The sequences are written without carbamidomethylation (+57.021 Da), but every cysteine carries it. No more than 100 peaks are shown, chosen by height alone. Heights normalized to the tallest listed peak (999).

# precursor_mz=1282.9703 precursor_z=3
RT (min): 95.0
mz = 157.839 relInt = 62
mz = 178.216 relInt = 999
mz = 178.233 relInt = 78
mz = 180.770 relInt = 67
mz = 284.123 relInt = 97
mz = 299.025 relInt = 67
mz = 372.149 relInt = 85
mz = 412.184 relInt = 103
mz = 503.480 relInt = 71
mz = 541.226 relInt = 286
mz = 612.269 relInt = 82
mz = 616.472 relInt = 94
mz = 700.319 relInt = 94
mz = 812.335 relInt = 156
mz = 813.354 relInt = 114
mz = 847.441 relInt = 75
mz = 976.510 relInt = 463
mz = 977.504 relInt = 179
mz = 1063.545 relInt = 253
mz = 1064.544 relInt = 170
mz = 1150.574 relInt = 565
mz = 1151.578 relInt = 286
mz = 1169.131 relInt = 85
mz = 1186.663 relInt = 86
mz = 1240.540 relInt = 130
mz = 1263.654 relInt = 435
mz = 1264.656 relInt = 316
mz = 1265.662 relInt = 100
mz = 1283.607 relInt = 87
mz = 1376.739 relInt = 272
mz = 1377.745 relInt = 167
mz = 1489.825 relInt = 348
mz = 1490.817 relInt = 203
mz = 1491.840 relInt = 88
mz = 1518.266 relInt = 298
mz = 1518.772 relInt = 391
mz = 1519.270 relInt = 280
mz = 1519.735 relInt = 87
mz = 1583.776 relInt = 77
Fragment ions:
  976.51 y(8)
  1063.55 y(9) +S
  1150.57 y(10) +S
  1263.65 y(11) +L
  1376.74 y(12) +L
  1489.83 y(13) +L
  1518.27 y(27)++
  612.27 b(7)
  812.34 b(9) +AE
  284.12 internal APD
  412.18 internal PDAGA
  541.23 internal PDAGAE
  1064.54 y(9) isotope
  1151.58 y(10) isotope
  1264.66 y(11) isotope
  1265.66 y(11) 2nd isotope
  1377.75 y(12) isotope
  1490.82 y(13) isotope
  1518.77 y(27)++ isotope
  1519.27 y(27)++ 2nd isotope
Proposed sequence: EAAPDAGAEPITADSDPAYSSK(gg)VLLLSSPGLEELYR (tentative)

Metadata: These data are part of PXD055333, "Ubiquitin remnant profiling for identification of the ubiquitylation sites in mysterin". Organism(s): Homo sapiens. Peptides were generated by digestion with trypsin. Fragment spectra were generated by HCD and measured on Orbitrap Fusion Lumos.